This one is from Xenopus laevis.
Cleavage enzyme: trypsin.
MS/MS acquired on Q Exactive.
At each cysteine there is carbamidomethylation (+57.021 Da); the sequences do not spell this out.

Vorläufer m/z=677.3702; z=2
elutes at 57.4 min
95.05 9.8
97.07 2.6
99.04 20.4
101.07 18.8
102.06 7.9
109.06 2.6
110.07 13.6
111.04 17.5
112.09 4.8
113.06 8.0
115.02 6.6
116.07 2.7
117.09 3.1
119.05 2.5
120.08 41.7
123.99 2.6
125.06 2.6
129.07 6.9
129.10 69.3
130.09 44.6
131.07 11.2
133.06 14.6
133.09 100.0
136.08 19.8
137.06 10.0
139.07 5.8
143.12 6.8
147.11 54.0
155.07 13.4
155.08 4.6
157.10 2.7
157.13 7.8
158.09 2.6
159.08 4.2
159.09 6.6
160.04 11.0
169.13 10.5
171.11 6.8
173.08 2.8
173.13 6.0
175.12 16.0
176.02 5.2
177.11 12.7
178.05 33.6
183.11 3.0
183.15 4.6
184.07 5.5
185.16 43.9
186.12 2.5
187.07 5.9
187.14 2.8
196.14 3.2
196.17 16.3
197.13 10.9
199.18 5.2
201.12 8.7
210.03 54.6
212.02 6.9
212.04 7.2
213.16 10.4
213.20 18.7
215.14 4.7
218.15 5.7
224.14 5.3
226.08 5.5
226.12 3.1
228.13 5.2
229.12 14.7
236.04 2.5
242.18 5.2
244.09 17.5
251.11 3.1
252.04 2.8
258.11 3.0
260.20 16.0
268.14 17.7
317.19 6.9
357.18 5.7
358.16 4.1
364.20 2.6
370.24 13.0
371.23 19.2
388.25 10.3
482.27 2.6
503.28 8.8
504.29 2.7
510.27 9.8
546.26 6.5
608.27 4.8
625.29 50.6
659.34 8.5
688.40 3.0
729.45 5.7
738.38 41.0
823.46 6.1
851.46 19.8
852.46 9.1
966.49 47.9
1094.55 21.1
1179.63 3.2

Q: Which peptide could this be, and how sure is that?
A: [Gln->pyro-Glu]-QRLEDLIDQIK, confident

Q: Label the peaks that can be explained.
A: 101.07 is immonium Q, 102.06 is immonium E, 112.09 is immonium R-17, 129.10 is y1-18, 130.09 is y1-17, 147.11 is y1, 242.18 is y2-18, 251.11 is b2-17, 260.20 is y2, 268.14 is b2, 357.18 is internal-IDQ, 358.16 is internal-LED, 364.20 is b3-17, 370.24 is y3-18, 371.23 is y3-17, 388.25 is y3, 482.27 is a4, 503.28 is y4, 510.27 is b4, 608.27 is b5-17, 625.29 is b5, 729.45 is y6, 738.38 is b6, 823.46 is a7, 851.46 is b7, 966.49 is b8, 1094.55 is b9

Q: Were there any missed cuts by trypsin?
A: 1, on the C-terminal side of R2.

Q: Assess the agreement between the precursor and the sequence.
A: The error is -3.1 ppm, given a calculated m/z of 677.3723.